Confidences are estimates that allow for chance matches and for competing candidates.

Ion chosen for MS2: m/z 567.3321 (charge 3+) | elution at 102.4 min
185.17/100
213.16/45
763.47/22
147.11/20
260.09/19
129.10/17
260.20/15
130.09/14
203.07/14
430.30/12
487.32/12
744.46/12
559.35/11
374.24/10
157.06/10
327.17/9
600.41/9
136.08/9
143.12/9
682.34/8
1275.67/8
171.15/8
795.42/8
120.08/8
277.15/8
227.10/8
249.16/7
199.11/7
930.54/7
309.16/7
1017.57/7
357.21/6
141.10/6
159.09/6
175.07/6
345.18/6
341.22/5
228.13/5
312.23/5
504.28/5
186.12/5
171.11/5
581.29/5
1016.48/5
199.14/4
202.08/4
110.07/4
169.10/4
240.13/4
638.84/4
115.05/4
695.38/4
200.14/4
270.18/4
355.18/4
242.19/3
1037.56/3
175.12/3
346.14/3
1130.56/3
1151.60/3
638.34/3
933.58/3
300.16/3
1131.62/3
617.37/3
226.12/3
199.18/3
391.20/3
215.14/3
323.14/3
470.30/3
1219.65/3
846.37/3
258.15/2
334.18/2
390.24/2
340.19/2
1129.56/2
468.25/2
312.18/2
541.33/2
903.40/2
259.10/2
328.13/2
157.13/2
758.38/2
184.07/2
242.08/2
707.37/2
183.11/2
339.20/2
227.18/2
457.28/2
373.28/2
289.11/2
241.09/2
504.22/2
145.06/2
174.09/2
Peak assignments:
185.17,a2
213.16,b2
147.11,y1
129.10,y1-H2O
260.20,y2
130.09,y1-NH3
430.30,y4
744.46,y6
559.35,y5
143.12,int LG-CO
1275.67,y11
171.15,int VV-CO
930.54,y7
1017.57,y8
357.21,int VLGS
159.09,imm(W)
312.23,b3
171.11,int LG
199.14,int VV
202.08,int SN
240.13,int LGS-H2O
638.84,y11 2+ isotope
270.18,int VLG
242.19,y2-H2O
346.14,int GSNS
638.34,y11 2+
300.16,int EGL
1131.62,y9
199.18,int LL-CO
258.15,int LGS
541.33,y5-H2O
259.10,int GSN
184.07,int SN-H2O
227.18,int LL
373.28,y3
289.11,int SNS
241.09,int GSN-H2O
145.06,int GS
174.09,int SN-CO
Putative IDs:
* IVVLGSNSWK[Carbamidomethyl]EGLLK (prob. 0.90)
Mods: carbamidomethylation on K10
Error: +4.5 ppm
Matched intensity: 54%
Bond coverage: 12 of 14
Protein match: SEC14-like 3 (S. cerevisiae) (Sec14l3, Q5SQ27)
Residues: 217-231
Protein's organism: Mus musculus
Neutral mass: 1698.974 Da
Residues whose order the peaks leave open: I1-V2, G5-S6

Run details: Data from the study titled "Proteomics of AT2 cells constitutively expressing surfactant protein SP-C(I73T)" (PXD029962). The origin of the sample is Mus musculus. Recorded for this sample: strain: C57BL/6J; material: isolated lung alveolar type 2 cells; genotype: Sftpc I73T knock-in (I73T/CreERT). Digest: trypsin. The fragmentation method was HCD, and the measurements were made on Q Exactive HF.